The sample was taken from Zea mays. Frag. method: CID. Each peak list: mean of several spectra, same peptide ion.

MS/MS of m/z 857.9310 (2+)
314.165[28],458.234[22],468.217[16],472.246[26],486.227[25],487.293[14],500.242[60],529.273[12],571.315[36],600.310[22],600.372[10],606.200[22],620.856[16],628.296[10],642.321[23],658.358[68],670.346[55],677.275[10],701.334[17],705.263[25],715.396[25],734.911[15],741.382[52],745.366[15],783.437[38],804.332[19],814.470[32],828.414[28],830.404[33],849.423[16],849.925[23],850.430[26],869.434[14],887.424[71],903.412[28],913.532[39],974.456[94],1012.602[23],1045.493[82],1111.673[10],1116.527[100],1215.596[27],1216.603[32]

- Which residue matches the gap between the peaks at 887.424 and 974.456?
  Spacing 87.032 -> serine (S), residue mass 87.032.

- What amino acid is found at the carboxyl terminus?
  R = arginine.

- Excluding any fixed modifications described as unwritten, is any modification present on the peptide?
  Nope.

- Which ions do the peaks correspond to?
  658.358 [y5] | 830.404 [y7] | 887.424 [y8] | 974.456 [y9] | 1045.493 [y10] | 1116.527 [y11] | 1215.596 [y12] | 701.334 [y13²⁺] | 314.165 [b3] | 500.242 [b4] | 670.346 [b6] | 741.382 [b7] | 828.414 [b8] | 472.246 [a4] | 486.227 [internal EWVA] | 1216.603 [y12 isotope]

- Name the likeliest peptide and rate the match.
  #1 ALEWVAASGGDPWLSR, 0.99